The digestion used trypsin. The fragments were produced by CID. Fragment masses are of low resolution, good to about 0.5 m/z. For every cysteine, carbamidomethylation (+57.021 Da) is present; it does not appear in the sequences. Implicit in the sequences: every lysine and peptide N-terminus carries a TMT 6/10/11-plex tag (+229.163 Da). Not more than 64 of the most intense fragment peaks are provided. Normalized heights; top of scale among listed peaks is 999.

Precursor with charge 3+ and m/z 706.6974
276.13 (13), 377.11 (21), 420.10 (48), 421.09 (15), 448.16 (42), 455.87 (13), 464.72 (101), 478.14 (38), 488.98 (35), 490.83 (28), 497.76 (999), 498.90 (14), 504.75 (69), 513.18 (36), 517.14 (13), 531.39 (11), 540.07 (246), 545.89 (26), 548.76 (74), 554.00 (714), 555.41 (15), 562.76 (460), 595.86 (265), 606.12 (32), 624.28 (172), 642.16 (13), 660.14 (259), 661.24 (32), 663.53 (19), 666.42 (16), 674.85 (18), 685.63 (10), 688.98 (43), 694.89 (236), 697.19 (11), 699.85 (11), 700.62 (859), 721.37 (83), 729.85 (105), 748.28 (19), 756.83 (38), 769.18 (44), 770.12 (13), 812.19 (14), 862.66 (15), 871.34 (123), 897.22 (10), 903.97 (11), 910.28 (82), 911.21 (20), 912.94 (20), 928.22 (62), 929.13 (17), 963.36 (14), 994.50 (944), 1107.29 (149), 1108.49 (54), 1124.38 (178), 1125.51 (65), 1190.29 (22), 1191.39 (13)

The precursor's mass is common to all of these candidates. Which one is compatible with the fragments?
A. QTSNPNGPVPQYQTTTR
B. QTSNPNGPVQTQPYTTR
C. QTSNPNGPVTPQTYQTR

Option A. The matched b and y ions number 17 for A, 14 for B and 12 for C.

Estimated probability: 99%
Fragment matches: y3 377.11, y4 478.14, y5 606.12, y6 769.18, y8 994.50, y8++ 497.76, y10 1190.29, y10++ 595.86, y11++ 624.28, y13++ 729.85, b4 660.14, b7 928.22, b7++ 464.72, b8++ 513.18, b9 1124.38, b9++ 562.76, b12++ 756.83, b7-H2O 910.28, b9-H2O++ 554.00, b6 or b14++ 871.34, precursor-H2O+++ 700.62, b4 M+1 661.24, y6 M+1 770.12, b7 M+1 929.13, b9 M+1 1125.51, y10 M+1 1191.39